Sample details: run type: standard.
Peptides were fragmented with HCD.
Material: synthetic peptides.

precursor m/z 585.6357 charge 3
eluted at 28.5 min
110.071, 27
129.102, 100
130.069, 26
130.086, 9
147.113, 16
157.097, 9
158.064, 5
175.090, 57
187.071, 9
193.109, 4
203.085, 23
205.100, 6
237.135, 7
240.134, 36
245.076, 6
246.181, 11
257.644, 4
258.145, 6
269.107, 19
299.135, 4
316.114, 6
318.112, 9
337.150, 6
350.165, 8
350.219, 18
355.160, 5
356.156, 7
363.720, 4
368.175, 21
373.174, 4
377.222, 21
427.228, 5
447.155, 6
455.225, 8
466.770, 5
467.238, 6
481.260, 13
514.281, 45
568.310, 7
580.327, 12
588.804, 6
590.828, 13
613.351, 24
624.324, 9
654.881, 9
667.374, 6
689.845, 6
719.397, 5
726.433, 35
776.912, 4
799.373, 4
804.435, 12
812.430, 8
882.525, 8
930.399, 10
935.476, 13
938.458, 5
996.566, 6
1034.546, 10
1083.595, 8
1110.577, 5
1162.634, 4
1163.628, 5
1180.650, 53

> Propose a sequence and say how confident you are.
MADEKPSNGVLVHMVK, very high, 99%

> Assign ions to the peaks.
immonium H = 110.071 | y1-H2O = 129.102 | y1-NH3 = 130.086 | y1 = 147.113 | int. GV = 157.097 | a2 = 175.090 | int. AD = 187.071 | b2 = 203.085 | int. VH = 237.135 | int. EK-H2O = 240.134 | int. DE = 245.076 | y2 = 246.181 | y4(2+) = 257.644 | int. EK = 258.145 | int. HM = 269.107 | int. PSN = 299.135 | int. ADE = 316.114 | b3 = 318.112 | int. LVH = 350.219 | int. DEK-H2O = 355.160 | int. PSNG = 356.156 | y6(2+) = 363.720 | int. VHM = 368.175 | int. DEK = 373.174 | y3 = 377.222 | int. KPSN = 427.228 | b4 = 447.155 | int. PSNGV = 455.225 | int. LVHM = 481.260 | y4 = 514.281 | int. PSNGVL = 568.310 | y11(2+) = 590.828 | y5 = 613.351 | y12(2+) = 654.881 | b13(2+) = 689.845 | y13(2+) = 719.397 | y6 = 726.433 | y14(2+) = 776.912 | y15(2+) = 812.430 | y8 = 882.525 | b9 = 930.399 | y9 = 996.566 | y10 = 1083.595 | y11-H2O = 1162.634 | y11-NH3 = 1163.628 | y11 = 1180.650

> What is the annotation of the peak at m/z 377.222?
The ion at m/z 377.222 is y3, corresponding to the last 3 residues (MVK), charge 1+.

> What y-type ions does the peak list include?
y1, y2, y3, y4, y5, y6, y8, y9, y10, y11, y12, y13, y14 and y15.